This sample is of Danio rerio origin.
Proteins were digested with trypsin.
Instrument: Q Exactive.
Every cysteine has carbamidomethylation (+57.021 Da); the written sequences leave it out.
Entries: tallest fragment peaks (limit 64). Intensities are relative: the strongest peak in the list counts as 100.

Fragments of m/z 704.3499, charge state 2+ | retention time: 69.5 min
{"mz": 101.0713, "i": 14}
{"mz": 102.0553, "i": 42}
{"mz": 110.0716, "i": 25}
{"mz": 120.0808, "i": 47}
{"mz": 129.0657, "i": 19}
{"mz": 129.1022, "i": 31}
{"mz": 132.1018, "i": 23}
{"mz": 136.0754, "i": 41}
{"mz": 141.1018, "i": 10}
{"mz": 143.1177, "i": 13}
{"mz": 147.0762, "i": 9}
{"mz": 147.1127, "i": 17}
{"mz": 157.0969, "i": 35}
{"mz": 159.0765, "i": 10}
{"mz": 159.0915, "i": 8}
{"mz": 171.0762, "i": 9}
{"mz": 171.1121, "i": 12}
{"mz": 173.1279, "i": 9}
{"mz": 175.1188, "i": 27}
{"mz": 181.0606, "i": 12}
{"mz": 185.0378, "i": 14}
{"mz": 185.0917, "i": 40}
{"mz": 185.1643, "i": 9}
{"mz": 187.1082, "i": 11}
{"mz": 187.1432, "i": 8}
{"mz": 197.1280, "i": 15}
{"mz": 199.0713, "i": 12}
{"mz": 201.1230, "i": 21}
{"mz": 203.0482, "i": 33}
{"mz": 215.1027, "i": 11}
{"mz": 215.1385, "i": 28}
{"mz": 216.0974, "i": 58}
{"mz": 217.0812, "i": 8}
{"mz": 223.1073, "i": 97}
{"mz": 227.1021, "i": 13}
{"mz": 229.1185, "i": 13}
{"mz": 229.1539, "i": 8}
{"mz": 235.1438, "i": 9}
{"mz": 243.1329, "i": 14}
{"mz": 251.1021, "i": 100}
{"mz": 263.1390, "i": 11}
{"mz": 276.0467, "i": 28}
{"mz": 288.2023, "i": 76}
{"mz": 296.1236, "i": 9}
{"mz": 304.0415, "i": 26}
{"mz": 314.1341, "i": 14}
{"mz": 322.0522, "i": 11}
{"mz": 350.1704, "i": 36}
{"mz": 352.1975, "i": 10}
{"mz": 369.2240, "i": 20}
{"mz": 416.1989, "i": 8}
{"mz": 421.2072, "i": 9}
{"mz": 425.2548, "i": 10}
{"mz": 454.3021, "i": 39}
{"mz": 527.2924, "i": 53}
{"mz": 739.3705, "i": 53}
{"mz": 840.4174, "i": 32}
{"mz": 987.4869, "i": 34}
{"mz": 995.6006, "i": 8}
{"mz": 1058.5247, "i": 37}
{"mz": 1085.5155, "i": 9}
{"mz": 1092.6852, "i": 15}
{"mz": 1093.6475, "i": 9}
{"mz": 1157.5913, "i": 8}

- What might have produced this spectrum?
  SYVAFTPDTGPPR
Certainty: confident, 99%

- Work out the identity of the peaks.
  120.0808: imm. F
136.0754: imm. Y
143.1177: int VA-CO
159.0765: int TG
171.1121: int VA
175.1188: y1
199.0713: int DT-H2O
217.0812: int DT
223.1073: a2
235.1438: int YV-CO
251.1021: b2
263.1390: int YV
296.1236: int TPD-H2O
314.1341: int TPD
350.1704: b3
352.1975: y3-NH3
369.2240: y3
421.2072: b4
527.2924: y5
739.3705: y7
840.4174: y8
987.4869: y9
1058.5247: y10
1157.5913: y11

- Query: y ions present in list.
  y1, y3, y5, y7, y8, y9, y10 and y11.